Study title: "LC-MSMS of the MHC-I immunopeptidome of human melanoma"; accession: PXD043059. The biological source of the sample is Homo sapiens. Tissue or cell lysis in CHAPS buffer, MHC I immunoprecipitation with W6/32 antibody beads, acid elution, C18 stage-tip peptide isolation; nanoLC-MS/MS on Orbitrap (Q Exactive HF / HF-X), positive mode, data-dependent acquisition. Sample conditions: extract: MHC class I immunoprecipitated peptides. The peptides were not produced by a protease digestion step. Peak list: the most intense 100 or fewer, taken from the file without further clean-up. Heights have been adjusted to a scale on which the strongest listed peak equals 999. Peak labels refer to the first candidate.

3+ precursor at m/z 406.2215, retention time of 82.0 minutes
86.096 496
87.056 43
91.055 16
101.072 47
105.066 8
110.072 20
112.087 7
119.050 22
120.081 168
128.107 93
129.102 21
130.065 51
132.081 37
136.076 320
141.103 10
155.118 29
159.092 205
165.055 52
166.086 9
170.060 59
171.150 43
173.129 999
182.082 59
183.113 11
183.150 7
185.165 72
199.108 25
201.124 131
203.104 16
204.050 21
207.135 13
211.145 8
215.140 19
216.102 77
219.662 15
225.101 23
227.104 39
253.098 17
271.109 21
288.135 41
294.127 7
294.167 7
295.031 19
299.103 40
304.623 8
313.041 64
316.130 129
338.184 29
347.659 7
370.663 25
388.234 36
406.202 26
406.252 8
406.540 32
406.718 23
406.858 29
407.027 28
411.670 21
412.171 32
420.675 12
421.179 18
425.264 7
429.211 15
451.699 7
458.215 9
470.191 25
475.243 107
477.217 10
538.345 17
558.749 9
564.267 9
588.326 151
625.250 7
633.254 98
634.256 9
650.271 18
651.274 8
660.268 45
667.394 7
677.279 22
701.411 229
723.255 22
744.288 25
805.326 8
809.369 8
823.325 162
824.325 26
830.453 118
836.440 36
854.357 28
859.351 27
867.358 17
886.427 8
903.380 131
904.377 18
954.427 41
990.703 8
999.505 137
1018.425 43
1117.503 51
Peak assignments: a2+ 173.13 | imm(L/I) 86.10 | imm(Y) 136.08 | y5+ 701.41 | imm(W) 159.09 | y4+ 588.33 | y7-NH3+ 999.51 | b2+ 201.12 | internal WE 316.13 | y6+ 830.45 | y3+ 475.24 | y1+ 182.08 | internal WE-CO 288.14 | y2+ 338.18 | imm(H) 110.07 | internal IWE 429.21 | b2-H2O+ 183.11 | y3-NH3+ 458.22 | internal HR 294.17 | imm(R-NH3) 112.09
Peptide candidates:
#1 SIWEILHRY - 99%
Mods: none
Calculated monoisotopic mass: 1215.6400 Da
Share of listed intensity explained: 57%
Source protein: Cytochrome b5 domain-containing protein 1 (CYB5D1, Q6P9G0)
Organism: Homo sapiens
Order not shown by the fragments: S1-I2